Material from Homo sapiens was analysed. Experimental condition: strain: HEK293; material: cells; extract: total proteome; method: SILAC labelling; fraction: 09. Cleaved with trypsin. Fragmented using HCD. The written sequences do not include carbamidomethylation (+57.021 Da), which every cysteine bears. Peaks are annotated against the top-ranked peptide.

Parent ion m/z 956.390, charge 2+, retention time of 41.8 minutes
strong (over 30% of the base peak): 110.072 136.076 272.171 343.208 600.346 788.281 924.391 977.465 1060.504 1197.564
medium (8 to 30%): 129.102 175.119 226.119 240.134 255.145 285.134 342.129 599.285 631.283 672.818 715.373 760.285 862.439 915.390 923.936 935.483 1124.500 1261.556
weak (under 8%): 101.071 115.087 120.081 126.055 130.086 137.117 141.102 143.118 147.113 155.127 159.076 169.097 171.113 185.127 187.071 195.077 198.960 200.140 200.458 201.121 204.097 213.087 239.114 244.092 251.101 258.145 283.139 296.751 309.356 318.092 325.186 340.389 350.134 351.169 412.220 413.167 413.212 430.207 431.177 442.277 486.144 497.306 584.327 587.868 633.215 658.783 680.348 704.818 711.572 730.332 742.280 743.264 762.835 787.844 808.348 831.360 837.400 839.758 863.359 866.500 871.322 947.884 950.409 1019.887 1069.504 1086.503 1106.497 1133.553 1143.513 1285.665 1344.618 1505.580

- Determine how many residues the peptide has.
  17 residues long.

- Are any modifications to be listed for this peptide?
  Yes, the peptide carries oxidation on M8.

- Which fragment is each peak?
  175.119 = y1 +R; 272.171 = y2 +P; 343.208 = y3 +A; 442.277 = y4 +V; 600.346 = y6 +SA; 715.373 = y7 +D; 862.439 = y8 +F; 977.465 = y9 +D; 1124.500 = y10 +M[Oxidation]; 1261.556 = y11 +H; 631.283 = y11^2; 704.818 = y12^2 +F; 863.359 = y15^2 +SDD; 187.071 = b2 +GE; 788.281 = b7; 255.145 = y2-17; 1060.504 = y10-64; 1106.497 = y10-18; 1197.564 = y11-64; 599.285 = y11-64^2; 672.818 = y12-64^2; 831.360 = y15-64^2; 486.144 = b5-18; 633.215 = b6-18; 871.322 = b8-64; 1505.580 = b14-64; 159.076 = a2; 760.285 = a7; 924.391 = precursor-64^2; 947.884 = precursor-17^2; 240.134 = SAV-18 internal; 258.145 = SAV internal; 318.092 = SDD internal; 350.134 = FDS internal; 110.072 = H immonium; 120.081 = F immonium

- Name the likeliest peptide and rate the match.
  - GESDDFHM[Oxidation]DFDSAVAPR (99%)

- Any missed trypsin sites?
  Zero missed sites.

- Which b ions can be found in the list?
  b2 and b7.